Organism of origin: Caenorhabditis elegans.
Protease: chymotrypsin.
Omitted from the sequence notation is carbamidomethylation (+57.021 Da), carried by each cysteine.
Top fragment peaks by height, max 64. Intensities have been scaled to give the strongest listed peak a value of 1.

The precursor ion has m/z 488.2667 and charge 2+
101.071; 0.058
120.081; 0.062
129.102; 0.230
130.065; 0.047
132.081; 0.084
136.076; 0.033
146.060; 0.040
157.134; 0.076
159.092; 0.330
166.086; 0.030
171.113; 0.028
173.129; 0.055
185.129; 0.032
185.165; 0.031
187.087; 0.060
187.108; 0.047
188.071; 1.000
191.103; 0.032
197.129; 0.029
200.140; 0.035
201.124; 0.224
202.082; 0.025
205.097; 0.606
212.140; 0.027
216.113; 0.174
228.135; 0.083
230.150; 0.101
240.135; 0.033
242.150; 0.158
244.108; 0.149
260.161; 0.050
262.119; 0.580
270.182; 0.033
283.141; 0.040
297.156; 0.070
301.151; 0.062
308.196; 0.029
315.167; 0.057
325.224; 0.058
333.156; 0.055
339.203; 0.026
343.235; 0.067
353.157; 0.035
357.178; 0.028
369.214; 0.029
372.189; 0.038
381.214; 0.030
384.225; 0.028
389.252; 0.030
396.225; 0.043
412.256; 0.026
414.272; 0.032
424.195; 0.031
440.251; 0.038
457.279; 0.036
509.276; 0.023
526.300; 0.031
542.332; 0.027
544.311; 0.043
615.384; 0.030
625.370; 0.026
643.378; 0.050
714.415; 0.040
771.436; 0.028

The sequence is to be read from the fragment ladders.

The precursor's neutral mass is 974.519 Da, given m/z 488.2667 and charge 2+.

y ladder, read from the C-terminal end, beginning with water plus a proton (19.018):
y1 205.097: +186.079 = W
y2 262.119: +57.022 = G
y3 333.156: +71.037 = A
Final y -> MH+: 642.37 = residues left unassigned

The b ions, taken from the N-terminus, build up from a proton (1.007):
b2 230.150: +229.143 = a mass that would fit K + T
b3 343.235: +113.085 = L/I
b4 457.279: +114.044 = N
b5 544.311: +87.032 = S
b6 643.378: +99.067 = V
b7 714.415: +71.037 = A
b8 771.436: +57.021 = G
Going from the last b ion to the whole peptide (MH+ minus water): 186.08 = W

Putting the steps together: <gap 229.143>LNSVAGW. This is not a full sequence. Each L may be isoleucine.

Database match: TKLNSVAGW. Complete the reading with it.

229.143 = TK (calculated 229.143)
Calculated mass 974.519 Da; observed 974.519 Da.

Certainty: confident
Marked peaks:
159.09 immonium W
187.09 y1-18
205.10 y1
212.14 b2-18
228.14 internal VAG
230.15 b2
244.11 y2-18
262.12 y2
283.14 internal NSV-18
297.16 internal LNS-18
301.15 internal NSV
315.17 internal LNS
325.22 b3-18
333.16 y3
343.24 b3
372.19 internal NSVA
440.25 b4-17
457.28 b4
526.30 b5-18
544.31 b5
615.38 a6
625.37 b6-18
643.38 b6
714.42 b7
771.44 b8